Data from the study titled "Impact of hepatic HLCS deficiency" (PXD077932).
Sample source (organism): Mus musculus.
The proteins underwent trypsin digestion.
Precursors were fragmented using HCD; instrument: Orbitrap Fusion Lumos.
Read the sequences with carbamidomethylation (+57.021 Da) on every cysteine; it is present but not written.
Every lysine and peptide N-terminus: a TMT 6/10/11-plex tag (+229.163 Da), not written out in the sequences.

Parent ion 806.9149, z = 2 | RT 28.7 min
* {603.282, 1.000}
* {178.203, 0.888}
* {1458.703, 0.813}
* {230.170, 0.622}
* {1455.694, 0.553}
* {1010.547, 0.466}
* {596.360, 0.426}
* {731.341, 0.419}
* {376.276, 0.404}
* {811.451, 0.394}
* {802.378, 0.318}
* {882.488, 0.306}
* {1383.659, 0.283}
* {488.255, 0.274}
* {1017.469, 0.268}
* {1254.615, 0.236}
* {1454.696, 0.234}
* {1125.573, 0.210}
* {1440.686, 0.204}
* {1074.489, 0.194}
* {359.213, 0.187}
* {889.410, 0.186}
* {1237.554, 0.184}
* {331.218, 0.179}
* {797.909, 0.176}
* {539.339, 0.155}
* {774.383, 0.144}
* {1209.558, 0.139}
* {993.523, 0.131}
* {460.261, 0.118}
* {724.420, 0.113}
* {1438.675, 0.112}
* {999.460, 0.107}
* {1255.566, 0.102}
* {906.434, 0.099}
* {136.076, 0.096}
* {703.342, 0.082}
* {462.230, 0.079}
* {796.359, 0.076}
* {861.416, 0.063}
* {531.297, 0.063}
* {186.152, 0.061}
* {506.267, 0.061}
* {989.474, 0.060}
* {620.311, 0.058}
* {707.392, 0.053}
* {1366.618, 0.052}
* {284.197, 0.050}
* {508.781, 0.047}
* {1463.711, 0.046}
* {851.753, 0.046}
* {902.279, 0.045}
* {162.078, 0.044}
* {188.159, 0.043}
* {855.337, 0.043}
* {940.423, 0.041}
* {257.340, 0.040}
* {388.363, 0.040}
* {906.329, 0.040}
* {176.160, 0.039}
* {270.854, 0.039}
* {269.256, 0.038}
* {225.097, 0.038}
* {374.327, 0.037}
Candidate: EEDQASQGYK
Conf.: 99%
Mods: only the fixed ones | Molecular formula: C63[13C]8H111N15[15N]2O25 | Calculated mass: 1611.8146 Da | Error: +0.4 ppm | Intensity explained: 63% | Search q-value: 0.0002 | Source protein: Rho GTPase-activating protein 35 (Arhgap35, Q91YM2) | Position in protein: 1190-1199 | Organism: Mus musculus | Residues the ladder does not order: none
What each peak is: {"y1": 376.28, "y2": 539.34, "y3": 596.36, "y4": 724.42, "y5": 811.45, "y6": 882.49, "y7": 1010.55, "y8": 1125.57, "y9": 1254.62, "b1": 359.21, "b2": 488.26, "b3": 603.28, "b4": 731.34, "b5": 802.38, "b6": 889.41, "b7": 1017.47, "b8": 1074.49, "b9": 1237.55, "y4-NH3": 707.39, "y7-NH3": 993.52, "b7-H2O": 999.46, "a1": 331.22, "a2": 460.26, "a4": 703.34, "a5": 774.38, "a6": 861.42, "a7": 989.47, "a9": 1209.56, "prec-H2O 2+": 797.91, "immonium Y": 136.08, "tag ion": 230.17}